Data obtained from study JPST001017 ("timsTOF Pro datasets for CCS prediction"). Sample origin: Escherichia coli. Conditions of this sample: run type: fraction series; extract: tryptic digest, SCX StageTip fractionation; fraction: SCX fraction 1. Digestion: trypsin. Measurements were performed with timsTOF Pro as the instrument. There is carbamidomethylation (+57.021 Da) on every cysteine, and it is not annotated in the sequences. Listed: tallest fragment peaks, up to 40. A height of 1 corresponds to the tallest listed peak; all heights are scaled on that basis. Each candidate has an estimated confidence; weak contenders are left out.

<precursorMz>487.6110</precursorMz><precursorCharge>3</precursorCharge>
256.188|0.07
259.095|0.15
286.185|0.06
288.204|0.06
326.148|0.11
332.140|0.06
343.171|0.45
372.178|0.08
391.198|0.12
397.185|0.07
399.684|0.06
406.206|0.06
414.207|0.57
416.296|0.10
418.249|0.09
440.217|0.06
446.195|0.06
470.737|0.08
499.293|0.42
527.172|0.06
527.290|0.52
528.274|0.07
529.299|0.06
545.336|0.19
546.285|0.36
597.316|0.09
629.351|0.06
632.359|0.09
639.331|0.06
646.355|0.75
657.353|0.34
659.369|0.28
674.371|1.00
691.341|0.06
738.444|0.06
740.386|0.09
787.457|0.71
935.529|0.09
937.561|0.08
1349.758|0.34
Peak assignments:
674.37	b(6)
787.46	b(7)
414.21	b(4)
527.29	b(5)
343.17	b(3)
499.29	a(5)
657.35	y(5)-NH3
545.34	y(4)
326.15	b(3)-NH3
416.30	y(3)
528.27	int EELR
397.19	b(4)-NH3
286.19	y(2)-NH3
Rank 1: RADAIFIEELRK
How sure: very high
Modified residues: none
Mass error: -2.4 ppm
Cleavages seen: 7 of 11
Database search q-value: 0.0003
From protein: GMP synthase [glutamine-hydrolyzing] (guaA, P64295)
Protein positions: 426-437
Taxon: Escherichia coli
Neutral mass: 1459.811 Da
Stretches of unproven order: R1-D3, L10-K12